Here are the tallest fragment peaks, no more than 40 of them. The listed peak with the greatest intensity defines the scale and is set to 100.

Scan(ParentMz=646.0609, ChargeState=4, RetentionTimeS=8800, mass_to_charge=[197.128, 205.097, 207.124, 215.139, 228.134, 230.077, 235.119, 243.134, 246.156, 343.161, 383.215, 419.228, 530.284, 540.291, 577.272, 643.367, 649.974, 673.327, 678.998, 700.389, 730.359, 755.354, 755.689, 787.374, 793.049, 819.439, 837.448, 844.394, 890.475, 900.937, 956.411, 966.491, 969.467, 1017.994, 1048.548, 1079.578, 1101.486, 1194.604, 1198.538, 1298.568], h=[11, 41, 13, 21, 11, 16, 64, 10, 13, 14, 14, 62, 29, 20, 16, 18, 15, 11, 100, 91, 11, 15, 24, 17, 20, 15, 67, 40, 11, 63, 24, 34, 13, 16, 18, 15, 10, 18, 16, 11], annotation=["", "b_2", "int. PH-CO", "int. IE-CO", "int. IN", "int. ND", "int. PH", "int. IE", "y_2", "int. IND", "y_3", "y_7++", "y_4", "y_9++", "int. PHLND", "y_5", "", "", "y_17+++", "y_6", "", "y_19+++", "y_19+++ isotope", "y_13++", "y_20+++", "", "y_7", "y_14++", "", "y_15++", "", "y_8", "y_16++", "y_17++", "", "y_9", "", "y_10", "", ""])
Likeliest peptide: GFINDPHLNDTYDIEHGLFHAR
P(correct): 99%
Modifications: none
Error: -0.0 ppm
Matched intensity: 85%
Cleavages seen: 16 of 21
Protein match: Phospho-2-dehydro-3-deoxyheptonate aldolase (aroF, Q8KDR4)
Protein positions: 105-126
Measured neutral mass: 2580.214 Da
Stretches of unproven order: G1-F2, N4-D5, D10-Y12, A21-R22

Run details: Sample organism: Chlorobaculum tepidum TLS. The sample: material: whole cell lysate; time: 40 hours post incubation. Peptides were generated by digestion with trypsin. Fragmented using HCD.